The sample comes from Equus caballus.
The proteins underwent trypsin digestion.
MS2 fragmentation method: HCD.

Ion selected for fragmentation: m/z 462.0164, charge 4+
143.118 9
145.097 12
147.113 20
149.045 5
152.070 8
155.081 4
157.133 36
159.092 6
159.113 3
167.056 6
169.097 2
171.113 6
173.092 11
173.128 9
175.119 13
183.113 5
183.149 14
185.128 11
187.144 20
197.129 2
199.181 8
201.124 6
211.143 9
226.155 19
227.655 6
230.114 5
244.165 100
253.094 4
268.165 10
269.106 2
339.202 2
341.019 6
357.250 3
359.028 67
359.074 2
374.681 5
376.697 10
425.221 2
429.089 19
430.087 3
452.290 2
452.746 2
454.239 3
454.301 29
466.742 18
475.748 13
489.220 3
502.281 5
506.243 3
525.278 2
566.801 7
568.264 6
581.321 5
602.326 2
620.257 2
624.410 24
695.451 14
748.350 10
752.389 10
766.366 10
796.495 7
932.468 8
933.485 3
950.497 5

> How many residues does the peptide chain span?
It has 19 residues.

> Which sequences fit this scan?
ALKMHGGGPTVTAGLPLPK
Assignment confidence: 99%
Could also be: n/a

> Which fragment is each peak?
- 143.118: int. GL-CO
- 145.097: int. TA-CO
- 147.113: y1
- 155.081: int. GP
- 157.133: a2
- 171.113: int. GL
- 173.092: int. TA
- 173.128: int. TV-CO
- 183.113: int. TV-H2O
- 183.149: int. LP-CO
- 185.128: b2
- 201.124: int. TV
- 211.143: int. LP
- 226.155: y2-H2O
- 227.655: y4++
- 230.114: int. TAG
- 244.165: y2
- 268.165: int. GLP
- 269.106: int. MH
- 339.202: int. AGLP
- 357.250: y3
- 376.697: b8++
- 425.221: b9++
- 454.301: y4
- 466.742: b10-H2O++
- 475.748: b10++
- 525.278: b11++
- 566.801: b12-H2O++
- 581.321: b5
- 602.326: b13-H2O++
- 624.410: y6
- 695.451: y7
- 752.389: b8
- 796.495: y8
- 932.468: b10-H2O
- 950.497: b10

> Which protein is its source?
C-1-tetrahydrofolate synthase, cytoplasmic (MTHFD1, A0A9L0SVF2), residues 703 to 721.

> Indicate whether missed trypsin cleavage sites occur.
Missed after K3; count 1.